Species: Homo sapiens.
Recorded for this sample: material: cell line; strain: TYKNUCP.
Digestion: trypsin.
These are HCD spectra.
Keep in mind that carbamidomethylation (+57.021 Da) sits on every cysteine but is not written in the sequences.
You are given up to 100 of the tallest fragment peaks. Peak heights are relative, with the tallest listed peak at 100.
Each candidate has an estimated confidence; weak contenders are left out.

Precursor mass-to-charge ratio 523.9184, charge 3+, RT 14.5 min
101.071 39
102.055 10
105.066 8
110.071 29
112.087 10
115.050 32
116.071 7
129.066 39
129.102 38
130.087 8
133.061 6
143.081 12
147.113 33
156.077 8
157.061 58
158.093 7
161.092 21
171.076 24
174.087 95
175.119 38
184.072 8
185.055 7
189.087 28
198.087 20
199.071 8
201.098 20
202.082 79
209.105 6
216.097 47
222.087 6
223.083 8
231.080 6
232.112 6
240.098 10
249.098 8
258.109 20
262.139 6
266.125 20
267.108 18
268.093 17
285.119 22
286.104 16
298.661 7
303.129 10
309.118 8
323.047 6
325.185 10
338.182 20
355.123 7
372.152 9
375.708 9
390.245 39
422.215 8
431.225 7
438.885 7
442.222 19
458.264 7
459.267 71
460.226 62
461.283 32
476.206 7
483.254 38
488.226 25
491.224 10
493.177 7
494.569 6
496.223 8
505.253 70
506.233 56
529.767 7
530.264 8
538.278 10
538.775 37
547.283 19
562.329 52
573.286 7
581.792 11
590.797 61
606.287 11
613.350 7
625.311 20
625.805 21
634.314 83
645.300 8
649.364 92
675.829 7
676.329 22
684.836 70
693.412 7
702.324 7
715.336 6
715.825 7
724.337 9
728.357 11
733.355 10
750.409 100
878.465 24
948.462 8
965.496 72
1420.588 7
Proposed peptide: NSTSSQSQTSTASRK [99%]
PTMs: none; Chemical formula: C59H104N22O28; Mass error: -3.6 ppm; Cleavages seen: 13 of 14; From protein: Pre-mRNA 3'-end-processing factor FIP1 (FIP1L1, Q6UN15); Organism: Homo sapiens; Neutral mass: 1568.733 Da
Ions assigned:
| m/z | ion |
|---|---|
| 101.071 | imm. Q |
| 112.087 | imm. R-NH3 |
| 129.102 | y_1-H2O |
| 130.087 | y_1-NH3 |
| 147.113 | y_1 |
| 161.092 | int. ST-CO |
| 171.076 | int. ST-H2O |
| 174.087 | a_2 |
| 184.072 | b_2-H2O |
| 185.055 | b_2-NH3 |
| 189.087 | int. ST |
| 198.087 | int. SQ-H2O |
| 202.082 | b_2 |
| 216.097 | int. SQ |
| 285.119 | b_3-H2O |
| 286.104 | b_3-NH3 |
| 303.129 | b_3 |
| 325.185 | y_6++ |
| 372.152 | b_4-H2O |
| 375.708 | y_7++ |
| 390.245 | y_3 |
| 431.225 | y_8-NH3++ |
| 461.283 | y_4 |
| 483.254 | y_9++ |
| 538.278 | y_10-H2O++ |
| 538.775 | y_10-NH3++ |
| 547.283 | y_10++ |
| 562.329 | y_5 |
| 581.792 | y_11-H2O++ |
| 590.797 | y_11++ |
| 625.311 | y_12-H2O++ |
| 625.805 | y_12-NH3++ |
| 634.314 | y_12++ |
| 649.364 | y_6 |
| 675.829 | y_13-H2O++ |
| 676.329 | y_13-NH3++ |
| 684.836 | y_13++ |
| 728.357 | y_14++ |
| 750.409 | y_7 |
| 878.465 | y_8 |
| 965.496 | y_9 |